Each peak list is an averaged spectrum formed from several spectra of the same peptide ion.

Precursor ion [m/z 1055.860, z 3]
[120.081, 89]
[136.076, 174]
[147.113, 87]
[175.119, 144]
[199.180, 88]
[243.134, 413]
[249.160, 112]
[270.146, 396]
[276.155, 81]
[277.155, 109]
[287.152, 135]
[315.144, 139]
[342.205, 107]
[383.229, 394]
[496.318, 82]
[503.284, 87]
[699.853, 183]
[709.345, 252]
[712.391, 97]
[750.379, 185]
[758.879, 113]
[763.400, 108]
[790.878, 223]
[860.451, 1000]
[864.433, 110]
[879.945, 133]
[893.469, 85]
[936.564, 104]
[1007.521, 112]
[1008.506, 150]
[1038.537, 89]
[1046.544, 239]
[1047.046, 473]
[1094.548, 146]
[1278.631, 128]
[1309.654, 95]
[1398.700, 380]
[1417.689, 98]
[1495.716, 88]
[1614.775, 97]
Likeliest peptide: QWIGFDKLANALQNAGESQSFPPYNIEK, probability 0.90
Chemical formula: C144H213N37O44
Calculated monoisotopic mass: 3164.5567 Da
Bonds covered: 11 of 27
Organism: Escherichia coli
Order taken from the database: Q1-W2, I3-A15, S18-Q19, P23-Y24, N25-I26
Explained peaks: 860.451: y7; 243.134: y4-H2O^2; 136.076: immonium Y; 1094.548: y9; 315.144: b2; 287.152: a2; 1007.521: y8; 864.433: b16^2; 763.400: y6; 1417.689: y26-NH3^2; 1309.654: y11; 120.081: immonium F; 1495.716: y13; 503.284: y4; 147.113: y1; 276.155: y2

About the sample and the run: The sample was prepared from Escherichia coli. Dissociation method: HCD.